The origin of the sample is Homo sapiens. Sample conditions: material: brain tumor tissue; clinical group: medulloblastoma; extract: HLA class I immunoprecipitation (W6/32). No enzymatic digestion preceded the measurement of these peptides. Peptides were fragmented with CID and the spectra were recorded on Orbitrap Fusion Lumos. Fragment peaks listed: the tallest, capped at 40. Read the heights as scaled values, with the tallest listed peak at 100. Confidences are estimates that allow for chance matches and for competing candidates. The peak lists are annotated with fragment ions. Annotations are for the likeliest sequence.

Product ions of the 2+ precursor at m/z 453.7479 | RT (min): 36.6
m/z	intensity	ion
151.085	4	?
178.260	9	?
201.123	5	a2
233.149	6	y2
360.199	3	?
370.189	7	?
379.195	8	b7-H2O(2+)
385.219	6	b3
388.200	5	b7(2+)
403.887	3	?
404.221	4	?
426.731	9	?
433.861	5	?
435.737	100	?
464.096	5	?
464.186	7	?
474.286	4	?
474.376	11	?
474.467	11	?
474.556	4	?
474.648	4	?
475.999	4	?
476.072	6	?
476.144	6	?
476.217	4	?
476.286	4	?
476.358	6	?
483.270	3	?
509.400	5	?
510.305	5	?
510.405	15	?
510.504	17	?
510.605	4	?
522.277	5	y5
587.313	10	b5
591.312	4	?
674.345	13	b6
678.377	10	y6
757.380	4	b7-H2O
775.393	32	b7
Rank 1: DLRTTSTL
Assignment confidence: secure
Modified residues: none | Formula: C37H67N11O15 | Calculated monoisotopic mass: 905.4818 Da | Precursor mass error: -0.6 ppm | Matched intensity: 28% | Bond coverage: 5 of 7 | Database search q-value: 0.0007 | Taxon: Homo sapiens | Neutral mass: 905.481 Da | Order not shown by the fragments: D1-L2